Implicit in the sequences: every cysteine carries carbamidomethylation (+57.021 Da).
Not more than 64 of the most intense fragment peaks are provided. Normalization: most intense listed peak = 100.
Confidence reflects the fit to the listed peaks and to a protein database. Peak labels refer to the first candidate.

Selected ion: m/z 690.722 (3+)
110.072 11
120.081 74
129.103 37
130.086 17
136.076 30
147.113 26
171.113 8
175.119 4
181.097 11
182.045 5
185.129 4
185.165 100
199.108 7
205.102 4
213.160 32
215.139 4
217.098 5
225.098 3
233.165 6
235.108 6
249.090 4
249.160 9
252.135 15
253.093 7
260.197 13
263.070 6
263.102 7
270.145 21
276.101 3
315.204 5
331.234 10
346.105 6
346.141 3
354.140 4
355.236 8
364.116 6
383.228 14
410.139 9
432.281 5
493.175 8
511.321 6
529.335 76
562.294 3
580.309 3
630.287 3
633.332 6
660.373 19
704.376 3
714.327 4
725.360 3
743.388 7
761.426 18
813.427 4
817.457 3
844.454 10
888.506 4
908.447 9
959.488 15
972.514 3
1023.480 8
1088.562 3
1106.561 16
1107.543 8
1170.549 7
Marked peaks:
129.10,y1-H2O
136.08,immonium Y
147.11,y1
130.09,y1-NH3
260.20,y2
110.07,immonium H
249.16,a2
888.51,y8
972.51,y9-NH3
630.29,b5
704.38,y6
817.46,y7
725.36,b6-H2O
Top hit: YIDHTLLKPTALESDIIK
Match confidence: high, 90%
PTMs: none
Chemical formula: C95H156N22O29
Calculated monoisotopic mass: 2069.1409 Da
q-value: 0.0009
Source protein: Deoxyribose-phosphate aldolase (deoC, S5ZSM3)
Protein positions: 6-23
Stretches of unproven order: Y1-T5, L6-T10, E13-I16

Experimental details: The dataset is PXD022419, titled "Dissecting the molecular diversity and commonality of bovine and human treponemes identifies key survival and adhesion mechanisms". Recorded for this sample: organism: Treponema pedis; material: cell pellet. Digestion was done with trypsin. The mass spectrometer used for acquisition was Q Exactive.